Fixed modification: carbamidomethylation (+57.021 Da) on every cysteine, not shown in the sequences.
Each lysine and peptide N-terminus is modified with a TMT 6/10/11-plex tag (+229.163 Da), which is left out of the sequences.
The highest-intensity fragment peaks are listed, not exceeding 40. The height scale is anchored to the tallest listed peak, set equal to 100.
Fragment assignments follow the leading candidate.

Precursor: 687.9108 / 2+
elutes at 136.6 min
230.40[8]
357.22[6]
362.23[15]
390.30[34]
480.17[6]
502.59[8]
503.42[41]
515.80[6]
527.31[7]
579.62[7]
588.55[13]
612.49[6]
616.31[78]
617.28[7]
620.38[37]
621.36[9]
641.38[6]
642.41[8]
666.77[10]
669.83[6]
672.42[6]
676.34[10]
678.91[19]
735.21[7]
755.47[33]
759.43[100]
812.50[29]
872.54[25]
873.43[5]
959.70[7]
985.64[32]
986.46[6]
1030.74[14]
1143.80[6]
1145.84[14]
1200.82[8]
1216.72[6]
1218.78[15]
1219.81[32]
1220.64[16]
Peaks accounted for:
759.43  y7+
872.54  y8+ +I
985.64  y9+ +L
390.30  b1+ +C
503.42  b2+ +L
616.31  b3+ +I
812.50  b5+ +PV
959.70  b6+ +F
1030.74  b7+ +A
1143.80  b8+ +L
1200.82  b9+ +G
362.23  a1+
588.55  a3+
678.91  precursor-H2O++
617.28  b3+ isotope
873.43  y8+ isotope
986.46  y9+ isotope
Best match: CLIPVFALGR
Match probability: 0.99
PTMs: only the fixed ones; Molecular formula: C61[13C]4H108N15[15N]O14S; Calculated monoisotopic mass: 1373.8056 Da; Precursor error: +1.0 ppm; Cleavages seen: 8 of 9; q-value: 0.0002; Protein: Cleavage and polyadenylation specificity factor 73 (PAPYR_7461, A0ABQ8UFM2); Residues: 289-298; Species: Paratrimastix pyriformis

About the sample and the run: Organism: Paratrimastix pyriformis. Experimental condition: material: cells; tmt channels: differential centrifugation subcellular fractions (LOPIT). The protease here was trypsin. Mass spectrometer Orbitrap Fusion, fragmentation CID. MS2 resolution: low (0.5 m/z tolerance).